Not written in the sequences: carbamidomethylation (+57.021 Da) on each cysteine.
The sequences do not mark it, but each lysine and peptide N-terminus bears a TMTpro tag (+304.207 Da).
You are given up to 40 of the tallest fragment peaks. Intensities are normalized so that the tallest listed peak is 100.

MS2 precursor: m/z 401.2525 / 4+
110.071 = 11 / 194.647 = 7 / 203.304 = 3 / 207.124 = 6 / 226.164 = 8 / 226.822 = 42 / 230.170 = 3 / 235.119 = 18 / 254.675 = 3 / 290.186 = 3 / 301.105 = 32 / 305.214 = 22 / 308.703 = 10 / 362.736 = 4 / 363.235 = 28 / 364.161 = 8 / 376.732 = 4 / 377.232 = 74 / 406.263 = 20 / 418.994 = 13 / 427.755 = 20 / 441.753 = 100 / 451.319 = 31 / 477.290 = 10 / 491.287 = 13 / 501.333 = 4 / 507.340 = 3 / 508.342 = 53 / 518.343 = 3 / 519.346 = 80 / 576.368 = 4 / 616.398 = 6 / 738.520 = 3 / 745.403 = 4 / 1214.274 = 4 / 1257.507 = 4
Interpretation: TIPHEVIGK, probability 0.99
Modifications: only the fixed ones; Precursor mass error: +0.7 ppm; Explained intensity: 69%; Protein: Small ribosomal subunit protein uS5 (rpsE, Q6MJ29); Order not shown by the fragments: none
Fragment annotation:
| m/z | ion |
|---|---|
| 110.071 | immonium H |
| 207.124 | internal PH-CO |
| 226.164 | y1++ |
| 235.119 | internal PH |
| 254.675 | y2++ |
| 305.214 | whole tag |
| 364.161 | internal PHE |
| 377.232 | b4++ |
| 406.263 | b1+ |
| 441.753 | b5++ |
| 451.319 | y1+ |
| 491.287 | b6++ |
| 501.333 | b2-H2O+ |
| 508.342 | y2+ |
| 519.346 | b2+ |
| 616.398 | b3+ |

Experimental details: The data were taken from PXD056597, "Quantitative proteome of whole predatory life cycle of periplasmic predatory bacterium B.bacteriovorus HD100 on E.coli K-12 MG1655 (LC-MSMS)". Material from Bdellovibrio bacteriovorus HD100 was analysed. The digest was prepared with trypsin. Measured on Orbitrap Fusion Lumos.